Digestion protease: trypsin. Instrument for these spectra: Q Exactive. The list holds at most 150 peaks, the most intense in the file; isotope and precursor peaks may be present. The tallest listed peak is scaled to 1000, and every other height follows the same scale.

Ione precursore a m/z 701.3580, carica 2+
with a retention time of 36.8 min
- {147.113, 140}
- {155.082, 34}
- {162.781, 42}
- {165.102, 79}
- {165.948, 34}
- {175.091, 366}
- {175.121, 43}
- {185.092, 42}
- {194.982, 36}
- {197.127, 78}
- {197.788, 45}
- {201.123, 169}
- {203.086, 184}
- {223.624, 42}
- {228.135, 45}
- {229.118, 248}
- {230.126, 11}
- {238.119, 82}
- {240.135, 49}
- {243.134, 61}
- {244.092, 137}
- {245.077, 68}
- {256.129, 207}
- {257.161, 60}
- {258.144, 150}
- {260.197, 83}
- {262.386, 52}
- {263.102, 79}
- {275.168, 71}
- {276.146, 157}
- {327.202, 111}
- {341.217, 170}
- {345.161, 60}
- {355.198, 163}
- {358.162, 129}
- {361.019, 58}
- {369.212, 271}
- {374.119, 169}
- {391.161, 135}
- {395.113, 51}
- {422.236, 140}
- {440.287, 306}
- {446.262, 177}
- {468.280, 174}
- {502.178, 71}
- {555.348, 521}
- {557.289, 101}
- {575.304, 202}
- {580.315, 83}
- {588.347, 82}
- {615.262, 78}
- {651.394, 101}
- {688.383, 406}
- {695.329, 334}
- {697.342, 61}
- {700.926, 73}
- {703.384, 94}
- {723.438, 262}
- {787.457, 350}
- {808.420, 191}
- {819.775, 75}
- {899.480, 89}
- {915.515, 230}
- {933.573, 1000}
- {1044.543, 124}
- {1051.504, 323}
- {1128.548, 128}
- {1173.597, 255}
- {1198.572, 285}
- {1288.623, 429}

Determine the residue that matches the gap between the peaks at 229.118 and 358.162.
The residue matching the gap of 129.044 is glutamate (E), residue mass 129.043.

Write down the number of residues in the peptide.
Peptide length = 12 residues.

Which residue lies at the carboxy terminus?
Lysine, K.

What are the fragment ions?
[(147.113, "y1"), (446.262, "y4"), (575.304, "y5"), (688.383, "y6"), (787.457, "y7"), (915.515, "y8"), (1044.543, "y9"), (1173.597, "y10"), (1288.623, "y11"), (229.118, "b2"), (358.162, "b3"), (615.262, "b5"), (258.144, "y2-H2O"), (557.289, "y5-H2O"), (201.123, "a2"), (341.217, "internal QVI"), (374.119, "internal DEE"), (502.178, "internal DEEQ")]

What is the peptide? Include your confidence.
IDEEQVIEGLEK
Est. probability: 0.99
Likely co-fragmented peptide: AMFDQIDSAFQK [z=2] - b2 203.086, y3 422.236, y7 808.420, y9 1051.504, y10 1198.572